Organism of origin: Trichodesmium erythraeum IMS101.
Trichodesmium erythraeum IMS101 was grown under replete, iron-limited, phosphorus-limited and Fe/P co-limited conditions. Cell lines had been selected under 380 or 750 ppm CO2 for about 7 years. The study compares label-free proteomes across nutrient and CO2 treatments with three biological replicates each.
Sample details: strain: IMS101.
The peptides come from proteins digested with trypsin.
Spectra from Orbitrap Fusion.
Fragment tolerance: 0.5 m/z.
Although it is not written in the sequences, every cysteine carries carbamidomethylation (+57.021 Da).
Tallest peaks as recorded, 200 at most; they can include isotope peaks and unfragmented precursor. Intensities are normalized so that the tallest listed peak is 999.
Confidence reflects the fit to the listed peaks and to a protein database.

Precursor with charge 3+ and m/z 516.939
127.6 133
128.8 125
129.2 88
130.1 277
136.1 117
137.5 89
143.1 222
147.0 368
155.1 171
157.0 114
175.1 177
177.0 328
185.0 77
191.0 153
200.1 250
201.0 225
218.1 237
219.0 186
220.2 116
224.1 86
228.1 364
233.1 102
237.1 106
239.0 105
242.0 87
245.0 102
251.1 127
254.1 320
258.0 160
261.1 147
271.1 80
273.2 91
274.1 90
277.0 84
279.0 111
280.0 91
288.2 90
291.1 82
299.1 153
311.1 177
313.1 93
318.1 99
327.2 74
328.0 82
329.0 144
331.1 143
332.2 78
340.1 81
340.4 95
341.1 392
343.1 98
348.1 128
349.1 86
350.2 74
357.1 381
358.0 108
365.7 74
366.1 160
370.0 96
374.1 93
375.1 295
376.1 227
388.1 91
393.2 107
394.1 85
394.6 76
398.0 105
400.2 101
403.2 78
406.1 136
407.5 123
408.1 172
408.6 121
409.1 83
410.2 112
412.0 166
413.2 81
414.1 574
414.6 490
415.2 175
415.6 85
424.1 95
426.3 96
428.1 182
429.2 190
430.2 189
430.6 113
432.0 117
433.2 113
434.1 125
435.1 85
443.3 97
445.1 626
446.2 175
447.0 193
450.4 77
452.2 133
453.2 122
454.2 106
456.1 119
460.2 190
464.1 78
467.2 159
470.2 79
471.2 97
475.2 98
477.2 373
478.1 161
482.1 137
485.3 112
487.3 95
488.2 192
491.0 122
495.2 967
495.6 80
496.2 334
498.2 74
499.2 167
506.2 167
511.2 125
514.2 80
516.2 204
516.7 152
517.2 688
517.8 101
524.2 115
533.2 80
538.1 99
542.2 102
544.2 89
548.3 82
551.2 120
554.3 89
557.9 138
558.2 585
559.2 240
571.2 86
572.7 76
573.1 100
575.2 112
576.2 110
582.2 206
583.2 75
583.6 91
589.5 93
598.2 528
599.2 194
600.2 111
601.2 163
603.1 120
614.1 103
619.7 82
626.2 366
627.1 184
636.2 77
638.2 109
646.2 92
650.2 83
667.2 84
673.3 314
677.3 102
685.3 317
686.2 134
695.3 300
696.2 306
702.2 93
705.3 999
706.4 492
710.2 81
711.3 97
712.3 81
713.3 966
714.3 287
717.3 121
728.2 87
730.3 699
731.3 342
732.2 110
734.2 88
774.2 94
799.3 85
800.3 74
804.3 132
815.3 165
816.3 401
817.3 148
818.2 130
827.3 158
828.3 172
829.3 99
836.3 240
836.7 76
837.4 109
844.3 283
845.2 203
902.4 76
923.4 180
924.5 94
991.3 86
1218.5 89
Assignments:
- 147.0: y1
- 218.1: y2
- 331.1: y3
- 445.1: y4
- 558.2: y5
- 705.3: y6
- 836.3: y7
- 923.4: y8
- 571.2: y10(2+)
- 254.1: b2
- 311.1: b3
- 408.1: b4
- 495.2: b5
- 626.2: b6
- 713.3: b7
- 357.1: b7(2+)
- 844.3: b8
- 991.3: b9
- 1218.5: b11
- 200.1: y2-H2O
- 237.1: b2-NH3
- 477.2: b5-H2O
- 446.2: y4 M+1
- 478.1: b5-H2O M+1
- 559.2: y5 M+1
- 627.1: b6 M+1
- 706.4: y6 M+1
- 714.3: b7 M+1
- 924.5: y8 M+1
Peptide: RPGPSMSMFLNIAK, 0.99
PTMs: none
Calculated mass: 1547.7952 Da
Backbone bonds with an ion: 12 of 13
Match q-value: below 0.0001
Protein: Uncharacterized protein (Tery_3548, Q10YP0)
Location: 145-158
Observed mass: 1547.795 Da
Order not fixed by the main ion series: R1-P2